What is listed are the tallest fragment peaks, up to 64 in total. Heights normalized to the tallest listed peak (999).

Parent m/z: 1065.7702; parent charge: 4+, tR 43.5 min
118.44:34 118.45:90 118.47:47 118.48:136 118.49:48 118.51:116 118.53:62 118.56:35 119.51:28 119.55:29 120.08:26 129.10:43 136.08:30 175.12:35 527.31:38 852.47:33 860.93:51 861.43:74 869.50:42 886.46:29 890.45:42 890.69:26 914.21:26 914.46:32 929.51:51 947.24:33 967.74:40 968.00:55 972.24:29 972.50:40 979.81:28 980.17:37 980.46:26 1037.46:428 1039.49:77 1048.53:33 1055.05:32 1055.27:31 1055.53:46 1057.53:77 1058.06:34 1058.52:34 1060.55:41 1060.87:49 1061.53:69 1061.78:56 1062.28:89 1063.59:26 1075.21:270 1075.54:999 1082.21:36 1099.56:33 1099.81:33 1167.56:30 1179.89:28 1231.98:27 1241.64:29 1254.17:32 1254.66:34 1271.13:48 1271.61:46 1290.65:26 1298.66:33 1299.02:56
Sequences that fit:
#1 (pyro)-QRVENNPTDPQTRFELGQALFDCGNYTEAIPELQRAR: 60%
#2 none of these: 40%
Measured neutral mass: 4259.052 Da
Identified fragments:
1075.54	y28+++ iso1
1037.46	b9
1075.21	y28+++
1039.49	y18-H2O++
861.43	y15++ iso1
1061.53	precursor-NH3++++
1061.78	precursor-NH3++++ iso1
860.93	y15++
869.50	y7
527.31	y9++
175.12	y1
1048.53	y18++
852.47	y7-NH3
914.46	y24+++
136.08	imm(Y)
1167.56	y21-H2O++
120.08	imm(F)

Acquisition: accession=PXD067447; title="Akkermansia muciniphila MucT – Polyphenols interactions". Sample: Akkermansia muciniphila ATCC BAA-835. The digestion used trypsin. Instrument: Orbitrap Exploris 480 (fragmentation by HCD).